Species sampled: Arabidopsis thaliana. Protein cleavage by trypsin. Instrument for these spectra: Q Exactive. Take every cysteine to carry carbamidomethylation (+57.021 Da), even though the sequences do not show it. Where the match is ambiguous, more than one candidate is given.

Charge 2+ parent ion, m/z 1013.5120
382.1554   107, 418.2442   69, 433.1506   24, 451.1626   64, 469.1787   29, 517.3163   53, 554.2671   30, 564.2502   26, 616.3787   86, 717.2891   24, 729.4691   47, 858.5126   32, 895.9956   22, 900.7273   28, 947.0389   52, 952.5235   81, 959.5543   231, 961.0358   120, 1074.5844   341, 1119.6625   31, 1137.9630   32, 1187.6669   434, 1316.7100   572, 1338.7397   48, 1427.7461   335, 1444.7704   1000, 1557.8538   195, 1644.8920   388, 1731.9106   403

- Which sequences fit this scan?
  M[+15.9949]FSSIQELDTEIVVATAR
Confidence: 0.99
Close rivals: none found

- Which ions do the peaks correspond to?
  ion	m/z
y4+	418.24
y5+	517.32
y6+	616.38
y7+	729.47
y8+	858.51
y9+	959.55
y10+	1074.58
y11+	1187.67
y12+	1316.71
y13+	1444.77
y14+	1557.85
y15+	1644.89
y16+	1731.91
b4+	469.18
y13-NH3+	1427.75
b4-H2O+	451.16
b5-H2O+	564.25

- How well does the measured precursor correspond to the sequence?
  Theory gives m/z 1013.5117; the error is then +0.3 ppm.